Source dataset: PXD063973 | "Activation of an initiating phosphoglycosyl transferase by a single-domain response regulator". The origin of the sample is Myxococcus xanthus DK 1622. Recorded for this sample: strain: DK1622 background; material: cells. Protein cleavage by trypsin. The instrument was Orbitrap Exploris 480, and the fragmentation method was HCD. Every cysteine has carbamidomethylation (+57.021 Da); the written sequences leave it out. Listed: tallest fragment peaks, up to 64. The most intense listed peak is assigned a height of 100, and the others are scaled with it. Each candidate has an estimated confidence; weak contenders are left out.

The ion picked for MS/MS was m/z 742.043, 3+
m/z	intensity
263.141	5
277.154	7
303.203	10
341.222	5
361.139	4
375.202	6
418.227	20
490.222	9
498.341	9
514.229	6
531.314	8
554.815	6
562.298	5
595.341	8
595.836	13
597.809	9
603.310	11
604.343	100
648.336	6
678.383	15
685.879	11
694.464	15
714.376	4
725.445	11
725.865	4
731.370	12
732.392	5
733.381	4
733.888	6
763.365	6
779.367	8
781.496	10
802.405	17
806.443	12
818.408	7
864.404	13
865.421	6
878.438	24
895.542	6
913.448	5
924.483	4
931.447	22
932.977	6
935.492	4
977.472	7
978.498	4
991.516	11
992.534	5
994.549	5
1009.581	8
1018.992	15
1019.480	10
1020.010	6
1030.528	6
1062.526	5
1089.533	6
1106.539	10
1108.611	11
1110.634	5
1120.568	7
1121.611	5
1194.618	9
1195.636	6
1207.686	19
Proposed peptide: LSLGHQGLSTEAVEAQLDAER
Probability: 0.99
Modified residues: none
Calculated monoisotopic mass: 2223.1131 Da
Bond coverage: 10 of 20
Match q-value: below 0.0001
Neutral mass: 2223.107 Da
Peak identities: 375.20 [y3]; 490.22 [y4]; 603.31 [y5]; 731.37 [y6]; 802.41 [y7]; 931.45 [y8]; 1030.53 [y9]; 806.44 [b8]; 994.55 [b10]; 562.30 [b11(2+)]; 1194.62 [b12]; 597.81 [b12(2+)]; 913.45 [y8-H2O]; 1106.54 [b11-NH3]
Likely interfering peptide: IYPTNNSPVPIIR, charge 2, m/z 742.41; its peaks: 277.15 [b2]; 498.34 [y4]; 694.46 [y6]; 781.50 [y7]; 895.54 [y8]; 1009.58 [y9]; 1110.63 [y10]; 1207.69 [y11]